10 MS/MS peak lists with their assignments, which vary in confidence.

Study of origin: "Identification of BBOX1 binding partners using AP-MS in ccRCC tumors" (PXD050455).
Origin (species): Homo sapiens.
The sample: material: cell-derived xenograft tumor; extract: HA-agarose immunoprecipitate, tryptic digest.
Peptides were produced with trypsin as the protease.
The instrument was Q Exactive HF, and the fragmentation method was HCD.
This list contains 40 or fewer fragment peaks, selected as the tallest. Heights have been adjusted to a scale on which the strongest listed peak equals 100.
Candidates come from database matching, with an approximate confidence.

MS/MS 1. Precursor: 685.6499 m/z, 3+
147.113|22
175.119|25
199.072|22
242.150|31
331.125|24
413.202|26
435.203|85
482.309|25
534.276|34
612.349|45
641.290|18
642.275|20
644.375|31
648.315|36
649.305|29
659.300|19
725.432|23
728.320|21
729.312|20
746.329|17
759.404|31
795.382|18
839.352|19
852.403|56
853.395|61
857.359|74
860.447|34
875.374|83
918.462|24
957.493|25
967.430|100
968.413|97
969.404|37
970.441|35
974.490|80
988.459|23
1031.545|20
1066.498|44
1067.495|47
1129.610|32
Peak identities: y1 +K 147.11, y3 +C(cam)Q 435.20, y4 +V 534.28, y5 +N 648.32, y6 +F 795.38, y7 +G 852.40, y8 +D 967.43, y9 +V 1066.50, b7 659.30, b8 +S 746.33, b9 +E 875.37, b10 +I 988.46, b4-NH3 413.20, b7-H2O 641.29, b7-NH3 642.28, b8-H2O 728.32, b8-NH3 729.31, b9-H2O 857.36, b10-H2O 970.44, int TGGD 331.13, y9 13C 1067.50
Best hit: QTVTGGDSEIVDGFNVC(cam)QK via the M+1 peak 60% / something unlisted 40%
Precursor neutral mass: 2053.928 Da (M+1 peak)

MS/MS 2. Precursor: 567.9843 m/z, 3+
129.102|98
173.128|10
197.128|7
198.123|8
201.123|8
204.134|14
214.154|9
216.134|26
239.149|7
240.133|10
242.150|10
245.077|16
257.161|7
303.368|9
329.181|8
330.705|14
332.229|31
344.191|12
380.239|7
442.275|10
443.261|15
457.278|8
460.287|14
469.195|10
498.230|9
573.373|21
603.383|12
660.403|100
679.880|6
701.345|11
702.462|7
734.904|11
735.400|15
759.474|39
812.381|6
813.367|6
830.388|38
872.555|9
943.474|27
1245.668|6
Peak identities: y2 +K(cam)K 332.23, y3 +Q 460.29, y4 +L 573.37, y5 +S 660.40, y5^2 330.71, y6 +V 759.47, y6^2 380.24, y7 +L 872.56, y10 +EDE 1245.67, y11^2 +L 679.88, b2 +SK 216.13, b3 +Q 344.19, b4 +L 457.28, b6 +ED 701.35, b7 +E 830.39, b8 +L 943.47, y1-H2O 129.10, y3-H2O 442.28, y3-NH3 443.26, y12-H2O^2 734.90, y12-NH3^2 735.40, b2-H2O 198.12, b7-H2O 812.38, b7-NH3 813.37, int SL-CO 173.13, int SL 201.12, int QL-CO 214.15, int QL 242.15, int ED 245.08, int KQ 257.16, int SLQ 329.18
Best hit: SKQLEDELVSLQK(cam)K 55% / SKQLEDELVSLQKK(cam) 20% / something unlisted 25%
These differ only in where the modification sits.
Precursor neutral mass: 1700.931 Da

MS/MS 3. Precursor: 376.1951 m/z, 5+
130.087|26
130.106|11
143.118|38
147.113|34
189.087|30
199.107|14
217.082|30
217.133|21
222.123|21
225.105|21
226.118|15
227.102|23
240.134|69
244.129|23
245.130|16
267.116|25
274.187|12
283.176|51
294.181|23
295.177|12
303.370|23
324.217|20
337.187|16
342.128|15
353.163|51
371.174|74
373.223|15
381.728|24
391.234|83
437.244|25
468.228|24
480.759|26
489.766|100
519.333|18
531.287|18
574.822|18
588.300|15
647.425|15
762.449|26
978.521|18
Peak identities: -
Best hit: unassigned
Precursor neutral mass: 1875.939 Da

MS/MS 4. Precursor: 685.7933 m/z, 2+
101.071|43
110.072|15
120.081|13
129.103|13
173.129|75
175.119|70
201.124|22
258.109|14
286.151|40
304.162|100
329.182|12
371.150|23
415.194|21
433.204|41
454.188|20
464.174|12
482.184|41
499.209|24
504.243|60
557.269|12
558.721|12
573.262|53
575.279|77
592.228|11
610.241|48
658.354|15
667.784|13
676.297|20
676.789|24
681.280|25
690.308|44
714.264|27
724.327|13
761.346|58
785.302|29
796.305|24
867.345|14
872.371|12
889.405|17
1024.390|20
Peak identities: y1 +R 175.12, y2 +E 304.16, y3 +E 433.20, y4 +A 504.24, y5 +A 575.28, y6 +D 690.31, y7 +A 761.35, y8 +Q 889.41, b2 +SL 201.12, b3 +Q 329.18, b4 +E(al) 482.18, b5 +Q 610.24, b6 +A 681.28, b7 +D 796.31, b8 +A 867.35, y2-H2O 286.15, y3-H2O 415.19, y5-H2O 557.27, y8-NH3 872.37, y9-H2O 1024.39, b4-H2O 464.17, b5-H2O 592.23, a2 173.13, a4 454.19, precursor-H2O^2 676.79, int ADA 258.11, immonium Q 101.07
Best hit: SLQEQADAAEER with an aluminium ion in place of three protons (+23.958 Da); the site is not settled 90%
Precursor neutral mass: 1369.572 Da

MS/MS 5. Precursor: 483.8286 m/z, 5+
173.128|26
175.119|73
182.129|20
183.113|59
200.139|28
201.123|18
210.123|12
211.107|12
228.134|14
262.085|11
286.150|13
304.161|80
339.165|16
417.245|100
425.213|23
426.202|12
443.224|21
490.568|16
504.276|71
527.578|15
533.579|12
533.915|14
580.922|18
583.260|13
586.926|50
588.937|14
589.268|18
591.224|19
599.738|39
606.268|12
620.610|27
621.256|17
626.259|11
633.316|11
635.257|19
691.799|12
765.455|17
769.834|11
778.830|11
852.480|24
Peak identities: y1 +R 175.12, y2 +E 304.16, y3 +L 417.25, y4 +S 504.28, y5 +E 633.32, y14^3 533.58, y15^3 +C(cam) 586.93, y16^3 +T 620.61, b2 +QV 228.13, b4 +QS 443.22, y2-H2O 286.15, b2-H2O 210.12, b2-NH3 211.11, b3-NH3 339.17, b4-H2O 425.21, b4-NH3 426.20, a2 200.14, int SL-CO 173.13, int SL-H2O 183.11, int SL 201.12, int TC(cam) 262.09, y14^3 13C 533.92
Best hit: QVQSLTC(cam)EVDALKGTNESLER and a calcium ion in place of two protons (+37.947 Da), position not fixed by the fragments 90%
Precursor neutral mass: 2414.107 Da

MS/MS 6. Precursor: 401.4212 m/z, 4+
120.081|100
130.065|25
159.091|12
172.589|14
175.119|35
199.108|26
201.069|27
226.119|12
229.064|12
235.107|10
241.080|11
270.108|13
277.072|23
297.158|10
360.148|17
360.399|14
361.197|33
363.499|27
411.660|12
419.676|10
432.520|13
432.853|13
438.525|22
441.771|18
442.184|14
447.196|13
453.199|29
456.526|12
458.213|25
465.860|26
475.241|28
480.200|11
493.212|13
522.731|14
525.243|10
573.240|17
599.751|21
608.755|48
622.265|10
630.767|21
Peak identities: y1 +R 175.12, y2 +W 361.20, y3 +N 475.24, y10^2 630.77, y2-NH3^2 172.59, y3-NH3 458.21, y10-NH3^2 622.27, b2-NH3 229.06, int PGD 270.11, immonium F 120.08, immonium W 159.09
Best hit: MNPGDVITFDNWR, carrying a calcium ion in place of two protons (+37.947 Da) at an undetermined site 40% / something unlisted 60%
Precursor neutral mass: 1601.656 Da

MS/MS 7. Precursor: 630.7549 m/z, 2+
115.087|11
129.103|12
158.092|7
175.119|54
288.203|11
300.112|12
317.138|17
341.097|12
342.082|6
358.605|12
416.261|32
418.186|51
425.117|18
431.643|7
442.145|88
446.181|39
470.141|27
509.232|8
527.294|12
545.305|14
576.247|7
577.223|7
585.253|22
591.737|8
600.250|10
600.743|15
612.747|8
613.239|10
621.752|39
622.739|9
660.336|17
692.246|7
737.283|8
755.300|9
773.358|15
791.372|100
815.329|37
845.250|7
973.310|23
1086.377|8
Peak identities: y1 +R 175.12, y2 +I 288.20, y3 +Q 416.26, y4 +E 545.31, y6 +MD(al) 815.33, b2 +C(cam)R 317.14, b3 +E 446.18, b4 +M 577.22, b5^2 +D(al) 358.61, b6 +E 845.25, b7 +Q 973.31, y1-NH3 158.09, y4-H2O 527.29, b2-NH3 300.11, a3 418.19, precursor-H2O^2 621.75
Best hit: C(cam)REMDEQIR + an aluminium ion in place of three protons (+23.958 Da) (site open) 90%
Precursor neutral mass: 1259.495 Da

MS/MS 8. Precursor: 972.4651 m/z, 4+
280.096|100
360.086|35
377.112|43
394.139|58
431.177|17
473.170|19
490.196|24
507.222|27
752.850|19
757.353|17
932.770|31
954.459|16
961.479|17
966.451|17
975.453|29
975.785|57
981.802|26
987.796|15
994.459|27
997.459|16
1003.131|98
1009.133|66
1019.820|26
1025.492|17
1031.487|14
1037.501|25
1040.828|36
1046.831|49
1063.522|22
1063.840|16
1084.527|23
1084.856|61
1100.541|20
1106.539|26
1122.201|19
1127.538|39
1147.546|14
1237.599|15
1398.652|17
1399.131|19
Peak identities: y2 +NM(ox) 280.10, y3 +N 394.14, y4 +L 507.22, b4 431.18, b10 1100.54, b11 +H 1237.60, b17^2 961.48, b24^2 1398.65, b24^3 932.77, b25^3 +Q 975.45, b26^3 +T 1009.13, b27^3 +L 1046.83, b28^3 +L 1084.53, b29^3 +E 1127.54, y3-NH3 377.11, y4-NH3 490.20, b25^3 13C 975.79, b28^3 13C 1084.86
Best hit: SIDDLEEKVAHAKEENLSMHQM(diox)LDQTLLELNNM(ox) 20% / SIDDLEEKVAHAKEENLSM(diox)HQMLDQTLLELNNM(ox) 15% / something unlisted 65%
These differ only in where the modification sits.
Precursor neutral mass: 3885.831 Da

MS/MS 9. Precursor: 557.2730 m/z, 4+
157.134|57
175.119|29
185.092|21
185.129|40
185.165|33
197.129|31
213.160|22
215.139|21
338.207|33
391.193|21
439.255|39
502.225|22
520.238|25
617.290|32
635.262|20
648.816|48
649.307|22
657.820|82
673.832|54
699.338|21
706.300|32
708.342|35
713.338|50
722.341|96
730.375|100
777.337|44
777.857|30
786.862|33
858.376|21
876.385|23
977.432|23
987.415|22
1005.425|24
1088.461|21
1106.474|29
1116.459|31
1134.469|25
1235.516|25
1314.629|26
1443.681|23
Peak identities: y1 +R 175.12, y3 +SE 391.19, y4 +E 520.24, y5 +D 635.26, y6 +A 706.30, y7 +A 777.34, b2 +LA 185.13, y4-H2O 502.23, a2 157.13
Best hit: LATALQKLEEAEKAADESER with an aluminium ion in place of three protons (+23.958 Da) (unlocalised) 40% / something unlisted 60%
Precursor neutral mass: 2225.063 Da

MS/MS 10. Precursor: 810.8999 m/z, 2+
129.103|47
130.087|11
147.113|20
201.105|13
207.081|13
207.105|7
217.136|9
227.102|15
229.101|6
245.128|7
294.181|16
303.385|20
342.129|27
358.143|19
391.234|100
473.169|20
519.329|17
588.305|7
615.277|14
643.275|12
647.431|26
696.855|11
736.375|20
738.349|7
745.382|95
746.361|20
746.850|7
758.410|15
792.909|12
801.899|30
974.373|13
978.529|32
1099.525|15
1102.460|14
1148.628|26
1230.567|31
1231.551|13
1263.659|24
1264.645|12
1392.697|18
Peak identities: -
Best hit: no reliable match
Precursor neutral mass: 1619.785 Da